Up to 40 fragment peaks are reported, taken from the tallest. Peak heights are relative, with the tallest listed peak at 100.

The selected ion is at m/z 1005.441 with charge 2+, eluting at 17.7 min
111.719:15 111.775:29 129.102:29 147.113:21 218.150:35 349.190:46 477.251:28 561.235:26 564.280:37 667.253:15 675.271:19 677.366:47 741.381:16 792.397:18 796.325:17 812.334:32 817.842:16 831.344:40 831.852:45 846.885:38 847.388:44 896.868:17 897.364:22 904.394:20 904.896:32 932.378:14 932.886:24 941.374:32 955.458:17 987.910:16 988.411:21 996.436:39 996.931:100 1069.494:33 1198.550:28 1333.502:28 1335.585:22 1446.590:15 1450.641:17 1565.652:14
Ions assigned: 996.931 precursor-NH3++ | 677.366 y7 | 349.190 y3 | 831.852 b15++ isotope | 847.388 y15++ isotope | 831.344 b15++ | 996.436 precursor-H2O++ | 846.885 y15++ | 564.280 y6 | 218.150 y2 | 1069.494 y10 | 941.374 b8 | 812.334 b7 | 904.896 y16++ isotope | 129.102 y1-H2O | 1198.550 y11 | 1333.502 b11 | 477.251 y5 | 561.235 b5 | 932.886 b17++ isotope | 1335.585 y12 | 897.364 b16++ isotope | 147.113 y1 | 904.394 y16++ | 675.271 b6 | 792.397 y8 | 955.458 y9 | 896.868 b16++ | 1446.590 b12 | 667.253 b11++ | 932.378 b17++
Ranking: {"AMDKDNHENYDLSGAMAK": "very high, 99%"}
Monoisotopic mass: 2008.8619 Da | Intensity explained: 86% | Precursor neutral mass: 2008.867 Da | Cleavage: one end was not made by the enzyme

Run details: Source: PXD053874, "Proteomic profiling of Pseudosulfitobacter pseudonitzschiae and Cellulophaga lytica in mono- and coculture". The study covers Cellulophaga lytica and Pseudosulfitobacter pseudonitzschiae. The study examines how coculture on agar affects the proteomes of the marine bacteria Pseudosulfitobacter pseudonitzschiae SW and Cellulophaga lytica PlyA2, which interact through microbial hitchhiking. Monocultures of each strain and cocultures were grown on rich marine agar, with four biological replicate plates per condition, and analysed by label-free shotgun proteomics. Sample conditions: material: cells from agar colonies; medium: RMAR agar (1.2% agar). The protease used was trypsin. Instrument and fragmentation method: Orbitrap Exploris 480, HCD.